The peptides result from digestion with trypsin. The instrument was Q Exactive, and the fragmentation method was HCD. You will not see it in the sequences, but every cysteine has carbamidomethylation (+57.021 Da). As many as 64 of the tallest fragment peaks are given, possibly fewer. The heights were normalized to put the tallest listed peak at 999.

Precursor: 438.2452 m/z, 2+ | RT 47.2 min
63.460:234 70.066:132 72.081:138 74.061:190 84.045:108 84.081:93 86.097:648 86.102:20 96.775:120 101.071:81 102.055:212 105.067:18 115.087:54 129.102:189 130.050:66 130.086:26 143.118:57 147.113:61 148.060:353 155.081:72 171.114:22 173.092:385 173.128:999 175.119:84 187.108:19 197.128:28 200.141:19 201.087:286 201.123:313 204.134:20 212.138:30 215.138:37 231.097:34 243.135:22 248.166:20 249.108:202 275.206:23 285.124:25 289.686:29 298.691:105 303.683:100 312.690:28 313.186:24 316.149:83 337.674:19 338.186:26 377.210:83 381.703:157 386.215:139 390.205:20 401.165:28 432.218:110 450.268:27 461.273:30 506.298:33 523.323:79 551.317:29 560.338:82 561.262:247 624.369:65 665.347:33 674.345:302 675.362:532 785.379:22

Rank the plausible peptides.
SLDVDAKK
How sure: fairly high
Also possible: -

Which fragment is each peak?
imm(V) (72.08) | imm(K-NH3) (84.08) | imm(L/I) (86.10) | y1-H2O (129.10) | y1-NH3 (130.09) | y1 (147.11) | a2 (173.13) | b2 (201.12) | y2 (275.21) | b3 (316.15) | y6(2+) (338.19) | y7-NH3(2+) (386.22) | DVDA internal (401.17) | y4 (461.27) | y5 (560.34) | y6 (675.36)

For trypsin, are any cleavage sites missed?
Yes, 1: after K7.

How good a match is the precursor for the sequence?
Since the calculated m/z is 438.2453, the error works out to -0.2 ppm.

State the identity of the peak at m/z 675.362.
Ion y6 is the peak at m/z 675.362: the last 6 residues (DVDAKK), charge 1+.

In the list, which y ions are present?
y1, y2, y4, y5 and y6.